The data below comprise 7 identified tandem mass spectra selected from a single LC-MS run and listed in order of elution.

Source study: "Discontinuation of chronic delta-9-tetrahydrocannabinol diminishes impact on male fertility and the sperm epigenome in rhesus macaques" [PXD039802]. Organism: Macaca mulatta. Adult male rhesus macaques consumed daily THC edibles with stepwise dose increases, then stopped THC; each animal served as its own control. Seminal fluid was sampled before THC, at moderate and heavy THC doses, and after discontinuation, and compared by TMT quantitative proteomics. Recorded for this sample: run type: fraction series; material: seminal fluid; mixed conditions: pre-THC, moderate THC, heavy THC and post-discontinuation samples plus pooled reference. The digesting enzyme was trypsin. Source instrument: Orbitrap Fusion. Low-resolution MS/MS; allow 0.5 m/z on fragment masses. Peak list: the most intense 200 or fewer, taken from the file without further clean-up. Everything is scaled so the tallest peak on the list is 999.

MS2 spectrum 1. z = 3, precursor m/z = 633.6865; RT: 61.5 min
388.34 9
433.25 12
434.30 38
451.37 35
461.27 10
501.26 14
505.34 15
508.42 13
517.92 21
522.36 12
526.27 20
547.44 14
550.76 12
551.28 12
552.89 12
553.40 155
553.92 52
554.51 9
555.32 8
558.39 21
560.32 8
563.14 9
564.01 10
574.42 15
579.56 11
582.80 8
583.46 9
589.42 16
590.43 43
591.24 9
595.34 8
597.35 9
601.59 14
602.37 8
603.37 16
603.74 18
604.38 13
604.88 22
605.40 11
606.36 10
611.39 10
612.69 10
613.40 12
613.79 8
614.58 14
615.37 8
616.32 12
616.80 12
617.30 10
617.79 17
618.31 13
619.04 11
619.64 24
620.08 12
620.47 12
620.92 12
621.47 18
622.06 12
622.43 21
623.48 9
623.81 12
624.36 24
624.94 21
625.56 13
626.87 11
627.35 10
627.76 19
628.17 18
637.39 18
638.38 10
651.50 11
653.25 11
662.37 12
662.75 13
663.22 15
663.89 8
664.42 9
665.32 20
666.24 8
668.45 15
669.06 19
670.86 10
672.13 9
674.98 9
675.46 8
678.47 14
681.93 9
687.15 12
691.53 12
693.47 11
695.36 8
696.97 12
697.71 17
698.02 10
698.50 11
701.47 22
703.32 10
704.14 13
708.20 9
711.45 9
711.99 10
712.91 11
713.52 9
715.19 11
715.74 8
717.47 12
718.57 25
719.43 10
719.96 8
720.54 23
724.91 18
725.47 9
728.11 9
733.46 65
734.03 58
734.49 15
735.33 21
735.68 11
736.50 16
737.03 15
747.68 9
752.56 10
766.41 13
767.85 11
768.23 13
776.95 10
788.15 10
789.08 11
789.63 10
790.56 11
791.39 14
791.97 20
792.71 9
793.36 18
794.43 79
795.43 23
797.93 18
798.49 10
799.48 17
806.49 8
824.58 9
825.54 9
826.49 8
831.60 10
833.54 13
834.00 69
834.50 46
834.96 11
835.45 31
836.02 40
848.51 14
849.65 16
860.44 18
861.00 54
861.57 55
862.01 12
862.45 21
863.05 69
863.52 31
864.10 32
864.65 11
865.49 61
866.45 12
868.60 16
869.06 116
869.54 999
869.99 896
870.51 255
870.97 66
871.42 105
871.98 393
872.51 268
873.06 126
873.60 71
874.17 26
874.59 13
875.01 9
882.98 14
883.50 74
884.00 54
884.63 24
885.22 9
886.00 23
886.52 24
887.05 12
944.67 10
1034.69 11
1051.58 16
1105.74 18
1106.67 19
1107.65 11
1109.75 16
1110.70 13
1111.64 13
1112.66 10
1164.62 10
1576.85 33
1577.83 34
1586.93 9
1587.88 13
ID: [TMTpro]-EAC[Carbamidomethyl]EAWLQK[TMTpro]R (good)
Elemental formula: C71[13C]14H137N19[15N]4O23S
Calculated monoisotopic mass: 1898.0329 Da
Explained intensity: 9%
Backbone bonds with an ion: 7 of 9
Observed mass: 1898.038 Da
Identified fragments:
- 735.33: y3
- 553.40: y6++
- 733.46: y9++
- 434.30: b1
- 665.32: b3
- 794.43: b4
- 865.49: b5
- 526.27: b6++
- 863.05: b9++
- 590.43: y2-NH3
- 591.24: y2-NH3 M+1
- 666.24: b3 M+1
- 795.43: b4 M+1
- 866.45: b5 M+1

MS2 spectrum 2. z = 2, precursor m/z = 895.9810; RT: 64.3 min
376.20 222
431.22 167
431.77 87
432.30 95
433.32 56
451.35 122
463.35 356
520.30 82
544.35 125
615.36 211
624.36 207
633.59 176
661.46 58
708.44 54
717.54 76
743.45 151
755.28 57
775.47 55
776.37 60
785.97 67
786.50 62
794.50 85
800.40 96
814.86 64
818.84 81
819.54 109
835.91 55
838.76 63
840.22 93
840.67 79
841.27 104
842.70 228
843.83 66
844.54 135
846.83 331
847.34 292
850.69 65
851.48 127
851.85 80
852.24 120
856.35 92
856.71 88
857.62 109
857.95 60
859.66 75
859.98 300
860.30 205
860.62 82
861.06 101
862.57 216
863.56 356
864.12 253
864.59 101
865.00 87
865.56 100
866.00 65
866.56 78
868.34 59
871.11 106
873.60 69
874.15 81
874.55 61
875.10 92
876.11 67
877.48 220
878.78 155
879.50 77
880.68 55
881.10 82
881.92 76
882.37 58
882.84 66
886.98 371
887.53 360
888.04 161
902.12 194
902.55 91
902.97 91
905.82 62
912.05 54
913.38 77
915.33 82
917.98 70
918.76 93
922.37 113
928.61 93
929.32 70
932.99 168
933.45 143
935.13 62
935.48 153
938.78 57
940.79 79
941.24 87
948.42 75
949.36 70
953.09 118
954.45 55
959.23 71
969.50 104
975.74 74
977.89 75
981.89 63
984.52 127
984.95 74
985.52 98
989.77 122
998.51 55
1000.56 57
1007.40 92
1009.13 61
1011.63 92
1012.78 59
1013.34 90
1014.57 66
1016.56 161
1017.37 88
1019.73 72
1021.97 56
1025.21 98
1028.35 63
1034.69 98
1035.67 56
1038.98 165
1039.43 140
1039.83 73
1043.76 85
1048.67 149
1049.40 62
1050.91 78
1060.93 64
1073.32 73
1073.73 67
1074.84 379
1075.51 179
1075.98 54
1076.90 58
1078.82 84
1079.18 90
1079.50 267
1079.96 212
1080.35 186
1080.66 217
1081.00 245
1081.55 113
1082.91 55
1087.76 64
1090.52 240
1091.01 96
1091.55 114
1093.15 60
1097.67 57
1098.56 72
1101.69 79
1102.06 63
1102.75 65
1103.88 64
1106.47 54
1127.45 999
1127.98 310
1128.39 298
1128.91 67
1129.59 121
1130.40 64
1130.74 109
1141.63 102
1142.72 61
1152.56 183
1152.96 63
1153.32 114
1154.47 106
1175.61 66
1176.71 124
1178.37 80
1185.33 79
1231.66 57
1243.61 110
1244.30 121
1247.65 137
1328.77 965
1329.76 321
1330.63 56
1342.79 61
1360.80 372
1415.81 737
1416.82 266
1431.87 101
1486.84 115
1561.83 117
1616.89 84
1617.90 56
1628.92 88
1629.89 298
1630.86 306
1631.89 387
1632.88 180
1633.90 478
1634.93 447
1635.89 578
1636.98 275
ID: [TMTpro]-ASPTNC[Carbamidomethyl]IQAIAANR (firm)
Elemental formula: C68[13C]7H128N22[15N]2O24S
Calculated monoisotopic mass: 1789.9430 Da
Explained intensity: 21%
Backbone bonds with an ion: 12 of 13
Observed mass: 1789.947 Da
Identified fragments:
- 431.22: y4
- 544.35: y5
- 615.36: y6
- 743.45: y7
- 856.71: y8
- 1016.56: y9
- 1231.66: y11
- 1328.77: y12
- 1415.81: y13
- 376.20: b1
- 463.35: b2
- 661.46: b4
- 775.47: b5
- 935.48: b6
- 1048.67: b7
- 1176.71: b8
- 1247.65: b9
- 1360.80: b10
- 1431.87: b11
- 1616.89: b13
- 1342.79: b10-H2O
- 886.98: parent-H2O++
- 1017.37: y9 M+1
- 1329.76: y12 M+1
- 1416.82: y13 M+1
- 1617.90: b13 M+1

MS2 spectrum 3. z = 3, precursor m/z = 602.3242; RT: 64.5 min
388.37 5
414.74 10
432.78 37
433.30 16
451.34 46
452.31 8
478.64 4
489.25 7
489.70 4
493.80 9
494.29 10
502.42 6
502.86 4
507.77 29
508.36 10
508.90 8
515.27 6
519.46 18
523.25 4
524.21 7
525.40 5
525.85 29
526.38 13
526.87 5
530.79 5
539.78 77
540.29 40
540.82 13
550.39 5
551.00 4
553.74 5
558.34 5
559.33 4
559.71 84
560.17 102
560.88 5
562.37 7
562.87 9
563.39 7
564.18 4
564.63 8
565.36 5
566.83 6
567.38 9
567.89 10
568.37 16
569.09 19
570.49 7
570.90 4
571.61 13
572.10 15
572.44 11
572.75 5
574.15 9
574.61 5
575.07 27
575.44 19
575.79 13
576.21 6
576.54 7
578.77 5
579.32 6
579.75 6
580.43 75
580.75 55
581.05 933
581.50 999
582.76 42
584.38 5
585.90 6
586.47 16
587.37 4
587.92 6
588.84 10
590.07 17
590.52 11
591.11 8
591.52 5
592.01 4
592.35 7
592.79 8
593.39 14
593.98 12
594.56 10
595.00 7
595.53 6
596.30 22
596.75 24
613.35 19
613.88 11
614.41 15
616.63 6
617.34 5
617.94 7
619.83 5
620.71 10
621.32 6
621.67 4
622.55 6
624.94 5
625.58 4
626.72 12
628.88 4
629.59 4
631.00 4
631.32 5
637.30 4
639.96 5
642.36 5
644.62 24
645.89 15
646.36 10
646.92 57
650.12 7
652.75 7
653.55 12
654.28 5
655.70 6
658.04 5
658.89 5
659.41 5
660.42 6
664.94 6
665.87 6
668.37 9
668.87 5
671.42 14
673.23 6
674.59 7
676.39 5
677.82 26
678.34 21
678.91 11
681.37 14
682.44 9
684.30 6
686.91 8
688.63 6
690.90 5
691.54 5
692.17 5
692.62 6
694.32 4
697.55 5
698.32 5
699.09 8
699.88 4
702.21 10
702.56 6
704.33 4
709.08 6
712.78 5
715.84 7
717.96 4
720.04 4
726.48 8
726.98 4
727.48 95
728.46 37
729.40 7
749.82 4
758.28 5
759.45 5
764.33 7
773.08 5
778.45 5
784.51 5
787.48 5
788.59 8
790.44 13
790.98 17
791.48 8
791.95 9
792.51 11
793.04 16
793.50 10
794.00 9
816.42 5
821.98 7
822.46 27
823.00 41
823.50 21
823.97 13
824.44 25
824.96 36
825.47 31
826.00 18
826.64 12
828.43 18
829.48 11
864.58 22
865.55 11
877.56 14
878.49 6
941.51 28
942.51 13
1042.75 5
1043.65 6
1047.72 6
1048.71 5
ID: [TMTpro]-AM[Oxidation]SAM[Oxidation]IHFEK[TMTpro] (good)
Elemental formula: C67[13C]14H131N15[15N]4O22S2
Calculated monoisotopic mass: 1803.9509 Da
Explained intensity: 11%
Backbone bonds with an ion: 4 of 9
Observed mass: 1803.951 Da
Identified fragments:
- 451.34: y1
- 580.43: y2
- 727.48: y3
- 864.58: y4
- 432.78: y4++
- 941.51: b6
- 539.78: b7++
- 677.82: b9++
- 452.31: y1 M+1
- 728.46: y3 M+1
- 865.55: y4 M+1
- 942.51: b6 M+1

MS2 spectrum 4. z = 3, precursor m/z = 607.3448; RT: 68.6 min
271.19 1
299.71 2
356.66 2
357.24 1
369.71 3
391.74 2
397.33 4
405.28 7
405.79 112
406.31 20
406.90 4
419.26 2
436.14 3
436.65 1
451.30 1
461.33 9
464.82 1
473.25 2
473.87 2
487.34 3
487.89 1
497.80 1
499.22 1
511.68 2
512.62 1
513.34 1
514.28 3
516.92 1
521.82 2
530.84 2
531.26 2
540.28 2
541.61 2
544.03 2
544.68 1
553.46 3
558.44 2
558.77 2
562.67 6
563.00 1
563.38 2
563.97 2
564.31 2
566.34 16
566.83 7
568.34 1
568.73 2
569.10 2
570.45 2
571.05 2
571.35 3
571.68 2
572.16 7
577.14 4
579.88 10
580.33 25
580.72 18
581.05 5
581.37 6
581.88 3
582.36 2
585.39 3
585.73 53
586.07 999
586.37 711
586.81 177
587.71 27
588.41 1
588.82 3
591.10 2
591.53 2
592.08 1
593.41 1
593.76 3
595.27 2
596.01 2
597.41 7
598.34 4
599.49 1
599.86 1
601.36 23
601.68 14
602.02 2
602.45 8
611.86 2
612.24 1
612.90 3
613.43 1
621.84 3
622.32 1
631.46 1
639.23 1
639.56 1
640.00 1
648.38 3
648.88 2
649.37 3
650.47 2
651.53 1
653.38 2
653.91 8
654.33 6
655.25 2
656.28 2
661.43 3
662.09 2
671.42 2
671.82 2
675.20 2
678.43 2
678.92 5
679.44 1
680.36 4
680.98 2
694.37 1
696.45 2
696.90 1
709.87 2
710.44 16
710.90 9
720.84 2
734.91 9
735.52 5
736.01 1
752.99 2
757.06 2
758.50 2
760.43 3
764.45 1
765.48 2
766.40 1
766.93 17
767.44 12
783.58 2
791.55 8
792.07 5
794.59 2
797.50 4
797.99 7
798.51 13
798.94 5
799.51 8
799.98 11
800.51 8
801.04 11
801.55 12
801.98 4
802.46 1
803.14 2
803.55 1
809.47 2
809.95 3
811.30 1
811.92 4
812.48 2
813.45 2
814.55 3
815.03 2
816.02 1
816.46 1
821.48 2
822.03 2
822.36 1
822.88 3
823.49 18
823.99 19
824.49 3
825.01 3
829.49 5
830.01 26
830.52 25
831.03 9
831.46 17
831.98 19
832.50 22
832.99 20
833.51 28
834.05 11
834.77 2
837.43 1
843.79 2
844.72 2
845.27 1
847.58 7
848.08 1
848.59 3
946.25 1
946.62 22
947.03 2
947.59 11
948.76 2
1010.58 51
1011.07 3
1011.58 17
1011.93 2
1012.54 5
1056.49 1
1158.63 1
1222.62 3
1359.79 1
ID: [TMTpro]-RHPDYSVM[Oxidation]LLLR (good)
Elemental formula: C75[13C]7H135N21[15N]2O21S
Calculated monoisotopic mass: 1819.0099 Da
Explained intensity: 7%
Backbone bonds with an ion: 1 of 11
Observed mass: 1819.013 Da
Identified fragments:
- 1010.58: y8
- 405.79: b4++
- 830.52: y7-NH3
- 601.36: parent-H2O+++

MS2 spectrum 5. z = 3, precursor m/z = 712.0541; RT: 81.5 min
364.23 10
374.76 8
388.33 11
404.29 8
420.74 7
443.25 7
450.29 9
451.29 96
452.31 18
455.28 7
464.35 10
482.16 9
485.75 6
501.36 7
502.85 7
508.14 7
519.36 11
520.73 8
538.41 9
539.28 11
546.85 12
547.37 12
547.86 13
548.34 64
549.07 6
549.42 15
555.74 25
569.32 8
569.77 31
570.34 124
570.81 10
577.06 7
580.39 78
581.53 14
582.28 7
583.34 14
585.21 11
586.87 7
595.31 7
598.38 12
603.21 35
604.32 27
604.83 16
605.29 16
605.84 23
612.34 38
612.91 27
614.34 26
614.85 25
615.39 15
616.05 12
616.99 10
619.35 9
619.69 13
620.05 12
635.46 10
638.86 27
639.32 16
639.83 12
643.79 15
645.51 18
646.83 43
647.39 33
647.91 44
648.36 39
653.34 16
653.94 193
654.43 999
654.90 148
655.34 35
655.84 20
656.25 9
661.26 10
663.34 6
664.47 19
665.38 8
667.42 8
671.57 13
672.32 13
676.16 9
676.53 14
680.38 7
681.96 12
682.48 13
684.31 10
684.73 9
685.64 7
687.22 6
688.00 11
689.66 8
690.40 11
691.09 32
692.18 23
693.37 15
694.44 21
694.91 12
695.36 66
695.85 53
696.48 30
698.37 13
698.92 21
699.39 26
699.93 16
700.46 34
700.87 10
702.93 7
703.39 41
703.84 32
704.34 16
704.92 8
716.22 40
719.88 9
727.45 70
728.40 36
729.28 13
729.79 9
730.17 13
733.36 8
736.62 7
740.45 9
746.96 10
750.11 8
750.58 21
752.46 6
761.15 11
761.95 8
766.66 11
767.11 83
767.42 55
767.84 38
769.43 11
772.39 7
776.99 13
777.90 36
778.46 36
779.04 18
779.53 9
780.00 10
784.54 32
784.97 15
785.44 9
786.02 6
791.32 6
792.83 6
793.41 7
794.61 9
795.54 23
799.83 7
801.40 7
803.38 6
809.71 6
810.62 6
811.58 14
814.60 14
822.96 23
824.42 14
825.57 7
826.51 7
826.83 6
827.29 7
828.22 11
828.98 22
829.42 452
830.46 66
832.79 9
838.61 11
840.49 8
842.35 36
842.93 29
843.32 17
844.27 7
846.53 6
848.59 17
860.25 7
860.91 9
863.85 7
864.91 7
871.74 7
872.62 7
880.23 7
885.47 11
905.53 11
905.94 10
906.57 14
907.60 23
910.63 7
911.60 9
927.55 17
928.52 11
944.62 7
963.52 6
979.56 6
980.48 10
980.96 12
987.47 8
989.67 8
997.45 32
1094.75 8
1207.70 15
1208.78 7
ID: [TMTpro]-VTTNQDMLSIM[Oxidation]EK[TMTpro] (good)
Elemental formula: C78[13C]14H158N18[15N]4O30S2
Calculated monoisotopic mass: 2133.1307 Da
Explained intensity: 8%
Backbone bonds with an ion: 4 of 12
Observed mass: 2133.140 Da
Identified fragments:
- 451.29: y1
- 580.39: y2
- 727.45: y3
- 647.91: b9++
- 703.39: b4-NH3
- 452.31: y1 M+1
- 581.53: y2 M+1
- 728.40: y3 M+1

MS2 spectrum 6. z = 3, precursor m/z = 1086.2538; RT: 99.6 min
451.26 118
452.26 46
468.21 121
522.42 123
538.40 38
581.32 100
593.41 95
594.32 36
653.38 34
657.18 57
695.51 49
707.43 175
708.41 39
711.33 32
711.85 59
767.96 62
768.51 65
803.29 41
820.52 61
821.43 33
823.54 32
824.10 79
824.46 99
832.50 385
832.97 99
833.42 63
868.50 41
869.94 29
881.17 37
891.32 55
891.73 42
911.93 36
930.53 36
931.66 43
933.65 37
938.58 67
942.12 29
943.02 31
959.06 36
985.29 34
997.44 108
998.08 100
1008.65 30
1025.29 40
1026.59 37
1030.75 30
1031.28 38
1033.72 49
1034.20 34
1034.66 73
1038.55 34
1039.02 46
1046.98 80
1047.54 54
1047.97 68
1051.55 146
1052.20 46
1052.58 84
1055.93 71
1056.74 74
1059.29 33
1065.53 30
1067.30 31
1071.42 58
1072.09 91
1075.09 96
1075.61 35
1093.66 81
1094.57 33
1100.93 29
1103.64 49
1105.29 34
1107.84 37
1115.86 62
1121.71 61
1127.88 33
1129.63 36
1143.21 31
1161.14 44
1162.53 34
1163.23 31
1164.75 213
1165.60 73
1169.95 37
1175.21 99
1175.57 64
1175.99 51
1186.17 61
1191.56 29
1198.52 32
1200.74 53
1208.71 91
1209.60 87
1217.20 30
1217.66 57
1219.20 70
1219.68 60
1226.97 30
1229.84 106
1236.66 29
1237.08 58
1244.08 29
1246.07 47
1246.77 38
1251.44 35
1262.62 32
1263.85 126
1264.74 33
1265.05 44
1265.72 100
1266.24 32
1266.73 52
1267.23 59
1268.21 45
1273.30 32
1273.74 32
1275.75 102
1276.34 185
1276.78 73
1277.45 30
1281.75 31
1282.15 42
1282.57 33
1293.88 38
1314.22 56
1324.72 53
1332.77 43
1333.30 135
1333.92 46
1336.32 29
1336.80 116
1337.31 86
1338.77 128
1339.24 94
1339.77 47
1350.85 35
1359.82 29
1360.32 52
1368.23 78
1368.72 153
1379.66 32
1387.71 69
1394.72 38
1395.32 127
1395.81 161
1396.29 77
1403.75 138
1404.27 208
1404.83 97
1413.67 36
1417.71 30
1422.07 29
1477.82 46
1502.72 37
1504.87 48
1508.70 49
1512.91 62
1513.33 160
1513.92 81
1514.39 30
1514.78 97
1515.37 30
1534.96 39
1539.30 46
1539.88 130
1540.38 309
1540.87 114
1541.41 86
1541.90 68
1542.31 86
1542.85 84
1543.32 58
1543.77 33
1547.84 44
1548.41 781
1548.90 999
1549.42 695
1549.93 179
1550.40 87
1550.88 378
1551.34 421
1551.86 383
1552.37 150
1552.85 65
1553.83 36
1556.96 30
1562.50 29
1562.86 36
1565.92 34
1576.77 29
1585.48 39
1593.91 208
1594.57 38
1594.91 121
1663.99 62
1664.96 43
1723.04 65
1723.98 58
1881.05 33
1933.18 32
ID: [TMTpro]-YINENLIVNTDELGRDC[Carbamidomethyl]LINAAK[TMTpro] (firm)
Elemental formula: C129[13C]14H236N34[15N]4O45S
Calculated monoisotopic mass: 3255.7419 Da
Explained intensity: 21%
Backbone bonds with an ion: 18 of 22
Observed mass: 3255.740 Da
Identified fragments:
- 451.26: y1
- 522.42: y2
- 593.41: y3
- 707.43: y4
- 820.52: y5
- 933.65: y6
- 1093.66: y7
- 1208.71: y8
- 1534.96: y11
- 1663.99: y12
- 832.50: y12++
- 997.44: y15++
- 1338.77: y21++
- 468.21: b1
- 581.32: b2
- 695.51: b3
- 824.46: b4
- 938.58: b5
- 1051.55: b6
- 1164.75: b7
- 1263.85: b8
- 1593.91: b11
- 1723.04: b12
- 1275.75: b19++
- 1403.75: b22++ or y10-H2O
- 452.26: y1 M+1
- 594.32: y3 M+1
- 708.41: y4 M+1
- 821.43: y5 M+1
- 1094.57: y7 M+1
- 1165.60: b7 M+1
- 1209.60: y8 M+1
- 1264.74: b8 M+1
- 1664.96: y12 M+1
- 1723.98: b12 M+1

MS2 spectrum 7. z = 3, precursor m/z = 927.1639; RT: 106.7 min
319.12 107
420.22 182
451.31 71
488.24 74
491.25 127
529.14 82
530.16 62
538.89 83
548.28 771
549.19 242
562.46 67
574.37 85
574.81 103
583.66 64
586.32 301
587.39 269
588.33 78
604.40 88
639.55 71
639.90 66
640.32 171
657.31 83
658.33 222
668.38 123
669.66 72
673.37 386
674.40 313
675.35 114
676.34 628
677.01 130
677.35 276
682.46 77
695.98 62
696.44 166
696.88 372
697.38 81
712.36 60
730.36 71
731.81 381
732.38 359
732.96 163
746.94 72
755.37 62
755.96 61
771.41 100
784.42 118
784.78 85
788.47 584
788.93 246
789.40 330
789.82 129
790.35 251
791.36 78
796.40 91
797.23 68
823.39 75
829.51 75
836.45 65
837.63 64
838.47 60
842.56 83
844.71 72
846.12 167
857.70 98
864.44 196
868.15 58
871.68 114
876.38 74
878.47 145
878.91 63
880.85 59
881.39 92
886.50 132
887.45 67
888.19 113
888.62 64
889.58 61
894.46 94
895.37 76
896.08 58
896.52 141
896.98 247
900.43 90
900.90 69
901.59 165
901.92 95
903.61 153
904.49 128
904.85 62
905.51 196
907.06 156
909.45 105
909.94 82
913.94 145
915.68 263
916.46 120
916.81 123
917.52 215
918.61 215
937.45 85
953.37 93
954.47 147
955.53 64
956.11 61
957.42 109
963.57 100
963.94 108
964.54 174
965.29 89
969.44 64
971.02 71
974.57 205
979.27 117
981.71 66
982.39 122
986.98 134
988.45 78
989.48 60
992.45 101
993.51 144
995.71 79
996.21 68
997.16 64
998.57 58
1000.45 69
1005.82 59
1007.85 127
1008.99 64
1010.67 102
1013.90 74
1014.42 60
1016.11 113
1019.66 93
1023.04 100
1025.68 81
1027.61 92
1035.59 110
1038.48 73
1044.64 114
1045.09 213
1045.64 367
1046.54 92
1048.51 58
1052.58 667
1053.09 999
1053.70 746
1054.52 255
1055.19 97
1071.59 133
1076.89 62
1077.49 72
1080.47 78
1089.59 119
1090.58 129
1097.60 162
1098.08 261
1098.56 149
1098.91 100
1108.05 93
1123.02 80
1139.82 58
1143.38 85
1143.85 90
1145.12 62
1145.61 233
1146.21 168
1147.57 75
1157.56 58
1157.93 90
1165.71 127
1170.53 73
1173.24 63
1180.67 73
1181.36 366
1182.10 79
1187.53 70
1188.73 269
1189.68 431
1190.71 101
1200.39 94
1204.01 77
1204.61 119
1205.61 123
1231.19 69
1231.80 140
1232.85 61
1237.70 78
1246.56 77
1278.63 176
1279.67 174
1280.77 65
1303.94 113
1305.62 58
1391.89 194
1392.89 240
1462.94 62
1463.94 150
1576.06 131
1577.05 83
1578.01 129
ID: [TMTpro]-ENSTGSLTAILAIDTAQIQGATGSR (good)
Elemental formula: C110[13C]7H200N32[15N]2O43
Calculated monoisotopic mass: 2778.4684 Da
Explained intensity: 21%
Backbone bonds with an ion: 12 of 24
Observed mass: 2778.470 Da
Identified fragments:
- 319.12: y3
- 420.22: y4
- 491.25: y5
- 676.34: y7
- 789.40: y8
- 917.52: y9
- 988.45: y10
- 1089.59: y11
- 1204.61: y12
- 993.51: b7
- 1278.63: b10
- 731.81: b12++
- 788.47: b13++
- 846.12: b14++
- 896.52: b15++
- 1052.58: b18++
- 1145.12: b20++
- 1180.67: b21++
- 1231.19: b22++
- 658.33: y7-H2O
- 771.41: y8-H2O
- 900.43: y9-NH3
- 1077.49: b8-NH3
- 1147.57: b9-H2O
- 548.28: y6 or b2
- 989.48: y10 M+1
- 1279.67: b10 M+1